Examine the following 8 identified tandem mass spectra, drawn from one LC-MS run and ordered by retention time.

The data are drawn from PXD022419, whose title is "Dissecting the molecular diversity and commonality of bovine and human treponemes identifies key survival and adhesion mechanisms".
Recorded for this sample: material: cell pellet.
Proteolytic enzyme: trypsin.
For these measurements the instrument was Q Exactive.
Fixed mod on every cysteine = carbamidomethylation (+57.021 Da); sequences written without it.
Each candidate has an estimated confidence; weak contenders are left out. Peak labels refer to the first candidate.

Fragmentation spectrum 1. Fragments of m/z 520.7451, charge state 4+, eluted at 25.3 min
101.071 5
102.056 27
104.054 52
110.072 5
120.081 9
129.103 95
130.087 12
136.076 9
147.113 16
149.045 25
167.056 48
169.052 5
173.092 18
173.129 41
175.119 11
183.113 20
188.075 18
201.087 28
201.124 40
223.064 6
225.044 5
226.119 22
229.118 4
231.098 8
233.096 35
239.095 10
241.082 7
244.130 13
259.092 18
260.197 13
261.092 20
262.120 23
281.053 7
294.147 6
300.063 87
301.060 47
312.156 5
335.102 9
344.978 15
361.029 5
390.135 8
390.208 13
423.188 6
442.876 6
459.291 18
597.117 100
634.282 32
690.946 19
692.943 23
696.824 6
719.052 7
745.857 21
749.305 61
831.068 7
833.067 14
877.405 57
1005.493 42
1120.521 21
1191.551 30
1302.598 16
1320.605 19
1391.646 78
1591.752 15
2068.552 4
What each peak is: 102.056 immonium E, 104.054 immonium M, 175.119 y1, 233.096 a2, 261.092 b2, 390.135 b3, 390.208 y3, 634.282 y5, 745.857 y13 2+, 749.305 y6, 877.405 y7, 1005.493 y8, 1120.521 y9, 1191.551 y10, 1302.598 y11-H2O, 1320.605 y11, 1391.646 y12, 1591.752 y14
Candidates:
- MEEVTVAEADKKDDENTR [0.99]
PTMs: none
Elemental formula: C83H138N24O36S
Bond coverage: 14 of 17
Stretches of unproven order: M1-E2, D14-E15, N16-T17

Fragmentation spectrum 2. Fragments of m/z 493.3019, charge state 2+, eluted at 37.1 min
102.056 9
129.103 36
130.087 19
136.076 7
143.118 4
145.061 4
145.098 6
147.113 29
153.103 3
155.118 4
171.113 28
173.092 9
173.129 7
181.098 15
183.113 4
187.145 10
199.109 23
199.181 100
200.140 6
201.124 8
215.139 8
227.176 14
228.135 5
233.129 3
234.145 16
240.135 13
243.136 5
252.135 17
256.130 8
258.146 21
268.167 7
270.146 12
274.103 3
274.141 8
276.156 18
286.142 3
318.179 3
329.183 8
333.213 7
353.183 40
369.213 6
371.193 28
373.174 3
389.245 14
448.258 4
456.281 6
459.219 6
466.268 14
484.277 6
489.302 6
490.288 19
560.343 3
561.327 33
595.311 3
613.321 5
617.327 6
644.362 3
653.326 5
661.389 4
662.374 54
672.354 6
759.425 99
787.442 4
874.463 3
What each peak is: 102.056 immonium E, 129.103 y1-H2O, 130.087 y1-NH3, 145.098 internal-TA-CO, 147.113 y1, 171.113 internal-PT-CO, 173.092 internal-TA, 181.098 internal-PT-H2O, 187.145 internal-TI-CO, 199.109 internal-PT, 199.181 a2, 215.139 internal-TI, 227.176 b2, 243.136 internal-IE, 252.135 internal-PTA-H2O, 256.130 internal-TAT-H2O, 258.146 y2-H2O, 270.146 internal-PTA, 274.141 internal-TAT, 276.156 y2, 371.193 internal-PTAT, 484.277 internal-PTATI, 490.288 y4, 561.327 y5, 613.321 internal-PTATIE, 644.362 y6-H2O, 662.374 y6, 759.425 y7
Candidates:
- LLPTATIEK [0.99]
PTMs: none
Elemental formula: C45H80N10O14
Bond coverage: 6 of 8
Stretches of unproven order: T6-I7

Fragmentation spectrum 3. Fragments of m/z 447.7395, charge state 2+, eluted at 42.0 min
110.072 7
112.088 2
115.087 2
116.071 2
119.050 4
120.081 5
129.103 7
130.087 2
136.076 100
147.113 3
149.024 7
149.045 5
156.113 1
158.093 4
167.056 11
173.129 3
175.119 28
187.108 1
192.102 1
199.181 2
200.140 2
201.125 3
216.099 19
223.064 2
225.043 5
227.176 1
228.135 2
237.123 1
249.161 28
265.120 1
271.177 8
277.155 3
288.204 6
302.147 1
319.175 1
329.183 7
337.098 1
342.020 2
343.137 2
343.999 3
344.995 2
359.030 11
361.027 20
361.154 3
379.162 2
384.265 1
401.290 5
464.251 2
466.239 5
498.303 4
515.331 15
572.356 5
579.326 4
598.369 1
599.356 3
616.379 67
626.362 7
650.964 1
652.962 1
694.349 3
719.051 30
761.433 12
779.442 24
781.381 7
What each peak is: 112.088 immonium R-NH3, 120.081 immonium F, 158.093 y1-NH3, 173.129 a2, 175.119 y1, 201.125 b2, 302.147 y3-NH3, 319.175 y3, 466.239 y4, 579.326 y5, 694.349 y6, 781.381 y7
Candidates:
- ISDIFSGR [0.90]
PTMs: none
Elemental formula: C39H63N11O13
Bond coverage: 6 of 7
Stretches of unproven order: S6-G7
Likely interfering peptide: LYTNILR [z=2] - 277.155 b2, 288.204 y2, 401.290 y3, 515.331 y4, 616.379 y5, 779.442 y6

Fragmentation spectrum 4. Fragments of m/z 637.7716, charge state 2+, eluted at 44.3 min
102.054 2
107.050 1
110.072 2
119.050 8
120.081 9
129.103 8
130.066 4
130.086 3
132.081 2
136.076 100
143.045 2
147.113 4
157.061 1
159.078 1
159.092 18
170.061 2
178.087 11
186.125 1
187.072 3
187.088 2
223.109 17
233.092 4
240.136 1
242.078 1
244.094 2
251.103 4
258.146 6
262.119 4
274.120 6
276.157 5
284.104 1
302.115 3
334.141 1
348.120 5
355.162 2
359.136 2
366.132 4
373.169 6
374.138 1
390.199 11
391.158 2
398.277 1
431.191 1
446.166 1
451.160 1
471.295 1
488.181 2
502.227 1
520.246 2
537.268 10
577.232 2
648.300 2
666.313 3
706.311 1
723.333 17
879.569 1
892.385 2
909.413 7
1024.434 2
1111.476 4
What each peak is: 102.054 immonium E, 120.081 immonium F, 129.103 y1-H2O, 130.086 y1-NH3, 136.076 immonium Y, 147.113 y1, 159.078 internal-GE-CO, 159.092 immonium W, 187.072 internal-GE, 223.109 a2, 233.092 b2-H2O, 244.094 internal-NE, 251.103 b2, 258.146 y2-H2O, 262.119 internal-FN, 274.120 internal-DW-CO, 276.157 y2, 302.115 internal-DW, 334.141 internal-GEF, 348.120 b3-H2O, 359.136 internal-DWG, 366.132 b3, 373.169 y3-NH3, 390.199 y3, 446.166 internal-SDWG, 488.181 internal-DWGE, 520.246 y4-NH3, 537.268 y4, 648.300 y5-H2O, 666.313 y5, 706.311 y6-NH3, 723.333 y6, 892.385 y7-NH3, 909.413 y7, 1024.434 y8, 1111.476 y9
Candidates:
- YSDWGEFNEK [0.99]
PTMs: none
Elemental formula: C58H75N13O20
Bond coverage: 9 of 9
Stretches of unproven order: none

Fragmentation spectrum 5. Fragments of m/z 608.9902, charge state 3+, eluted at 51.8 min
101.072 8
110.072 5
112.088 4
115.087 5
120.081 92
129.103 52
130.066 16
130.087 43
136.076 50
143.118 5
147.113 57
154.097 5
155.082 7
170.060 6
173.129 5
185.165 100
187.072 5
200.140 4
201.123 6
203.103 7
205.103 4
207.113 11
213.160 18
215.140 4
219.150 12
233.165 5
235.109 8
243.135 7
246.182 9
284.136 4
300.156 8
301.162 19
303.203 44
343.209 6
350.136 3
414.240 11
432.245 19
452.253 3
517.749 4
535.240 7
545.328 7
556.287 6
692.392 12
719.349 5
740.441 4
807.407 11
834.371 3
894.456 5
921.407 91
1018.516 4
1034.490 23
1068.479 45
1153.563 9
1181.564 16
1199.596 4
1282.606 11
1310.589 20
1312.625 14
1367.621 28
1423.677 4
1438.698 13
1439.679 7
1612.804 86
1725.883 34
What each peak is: 112.088 immonium R-NH3, 120.081 immonium F, 129.103 y1-H2O, 130.087 y1-NH3, 136.076 immonium Y, 147.113 y1, 173.129 internal-LS-CO, 185.165 a2, 187.072 internal-EG, 201.123 internal-LS, 207.113 internal-AY-CO, 213.160 b2, 215.140 internal-LE-CO, 235.109 internal-AY, 243.135 internal-LE, 246.182 y2, 300.156 internal-LEG, 301.162 internal-SGR, 303.203 y3, 350.136 internal-SDF, 414.240 y4-H2O, 432.245 y4, 545.328 y5, 692.392 y6, 894.456 y8, 1018.516 b10, 1312.625 y12, 1612.804 y15, 1725.883 y16
Candidates:
- VLSGRPSAYSDFLEGVK [0.99]
PTMs: none
Elemental formula: C82H129N21O26
Bond coverage: 11 of 16
Stretches of unproven order: S3-R5, P6-Y9

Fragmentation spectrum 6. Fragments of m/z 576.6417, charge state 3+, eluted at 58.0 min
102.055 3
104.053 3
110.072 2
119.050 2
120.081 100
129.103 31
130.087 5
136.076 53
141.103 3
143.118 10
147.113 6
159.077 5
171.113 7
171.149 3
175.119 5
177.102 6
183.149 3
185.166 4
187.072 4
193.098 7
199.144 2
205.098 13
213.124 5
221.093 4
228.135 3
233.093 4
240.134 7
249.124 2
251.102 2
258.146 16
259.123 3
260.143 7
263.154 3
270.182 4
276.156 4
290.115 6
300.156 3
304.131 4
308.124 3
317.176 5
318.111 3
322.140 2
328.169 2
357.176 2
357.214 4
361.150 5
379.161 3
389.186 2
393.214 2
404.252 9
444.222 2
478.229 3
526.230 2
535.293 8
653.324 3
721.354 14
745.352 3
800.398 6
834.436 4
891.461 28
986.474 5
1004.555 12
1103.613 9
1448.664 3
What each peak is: 102.055 immonium E, 104.053 immonium M, 120.081 immonium F, 129.103 y1-H2O, 130.087 y1-NH3, 136.076 immonium Y, 143.118 internal-AV-CO, 147.113 y1, 159.077 internal-SA, 171.113 internal-AV, 171.149 internal-VV-CO, 177.102 a2, 187.072 internal-GE, 193.098 internal-GY-CO, 199.144 internal-VV, 205.098 b2, 221.093 internal-GY, 228.135 internal-GLG, 233.093 internal-YS-H2O, 251.102 internal-YS, 258.146 y2-H2O, 260.143 internal-MK, 270.182 internal-AVV, 276.156 y2, 290.115 internal-GYS-H2O, 300.156 internal-LGE, 304.131 internal-YSA-H2O, 308.124 internal-GYS, 318.111 internal-GEM, 322.140 internal-YSA, 357.176 internal-GLGE, 357.214 internal-SAVV, 379.161 internal-GYSA, 389.186 internal-EMK, 404.252 y3, 526.230 b5, 535.293 y4, 721.354 y6, 834.436 y7, 891.461 y8, 1004.555 y9, 1103.613 y10
Candidates:
- FGYSAVVLGLGEMKEK [0.99]
PTMs: none
Elemental formula: C79H126N18O23S
Bond coverage: 11 of 15
Stretches of unproven order: F1-G2, Y3-A5, G11-E12

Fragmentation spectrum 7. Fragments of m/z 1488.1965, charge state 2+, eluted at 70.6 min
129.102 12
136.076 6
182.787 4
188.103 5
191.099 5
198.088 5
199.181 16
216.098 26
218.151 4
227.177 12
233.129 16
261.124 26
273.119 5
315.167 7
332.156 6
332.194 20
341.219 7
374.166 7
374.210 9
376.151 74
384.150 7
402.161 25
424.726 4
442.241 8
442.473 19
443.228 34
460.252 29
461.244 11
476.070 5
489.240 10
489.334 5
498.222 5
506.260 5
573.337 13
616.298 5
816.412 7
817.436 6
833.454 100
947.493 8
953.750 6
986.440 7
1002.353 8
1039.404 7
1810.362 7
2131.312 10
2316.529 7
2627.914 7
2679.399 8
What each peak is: 129.102 y1-H2O, 136.076 immonium Y, 188.103 internal-NT-CO, 198.088 internal-NT-H2O, 199.181 a2, 216.098 internal-NT, 218.151 y2, 227.177 b2, 233.129 internal-PY-CO, 261.124 internal-PY, 273.119 internal-NTG, 315.167 y3-NH3, 332.194 y3, 341.219 b3, 374.210 internal-PYI, 376.151 internal-PYD, 402.161 internal-NTGE, 442.241 y4-H2O, 443.228 y4-NH3, 460.252 y4, 573.337 y5, 833.454 y7, 947.493 y8, 986.440 b9-NH3
Candidates:
- IINTGEPYDICFTCSWANPYIQNAK [0.90]
PTMs: only the fixed ones
Elemental formula: C133H195N33O41S2
Bond coverage: 8 of 24
Stretches of unproven order: T4-A17, P19-Y20, A24-K25

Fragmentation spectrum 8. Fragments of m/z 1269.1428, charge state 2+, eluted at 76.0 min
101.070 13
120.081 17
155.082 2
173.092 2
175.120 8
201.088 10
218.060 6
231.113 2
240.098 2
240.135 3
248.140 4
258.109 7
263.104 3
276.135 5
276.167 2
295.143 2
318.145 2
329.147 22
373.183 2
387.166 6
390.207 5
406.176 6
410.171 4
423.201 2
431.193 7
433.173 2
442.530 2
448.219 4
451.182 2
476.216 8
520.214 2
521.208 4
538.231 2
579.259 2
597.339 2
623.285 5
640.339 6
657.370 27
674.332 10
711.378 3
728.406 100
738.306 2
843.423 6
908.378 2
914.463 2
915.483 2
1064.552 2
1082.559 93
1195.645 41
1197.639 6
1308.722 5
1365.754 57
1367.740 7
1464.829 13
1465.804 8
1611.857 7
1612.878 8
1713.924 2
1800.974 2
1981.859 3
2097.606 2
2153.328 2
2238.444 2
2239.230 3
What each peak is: 101.070 immonium Q, 120.081 immonium F, 155.082 internal-PG, 173.092 a2, 175.120 y1, 201.088 b2, 240.098 internal-EQ-H2O, 240.135 internal-PAA, 248.140 internal-QF-CO, 258.109 internal-EQ, 263.104 internal-FD, 276.135 internal-QF, 276.167 y2, 295.143 internal-FF, 329.147 b3, 373.183 y3-NH3, 390.207 y3, 410.171 internal-FFD, 423.201 internal-QFF, 448.219 a4, 451.182 internal-FDST, 476.216 b4, 538.231 internal-QFFD, 623.285 b5, 640.339 y6-NH3, 657.370 y6, 711.378 y7-NH3, 728.406 y7, 738.306 b6, 843.423 y8, 908.378 b8-H2O, 914.463 y9, 1064.552 y11-H2O, 1082.559 y11, 1195.645 y12, 1308.722 y13, 1365.754 y14, 1464.829 y15
Candidates:
- AEQFFDSTFVGILPAADAPGINTR [0.99]
PTMs: none
Elemental formula: C115H173N29O36
Bond coverage: 17 of 23
Stretches of unproven order: A1-E2, S7-F9, P14-A15, P19-I21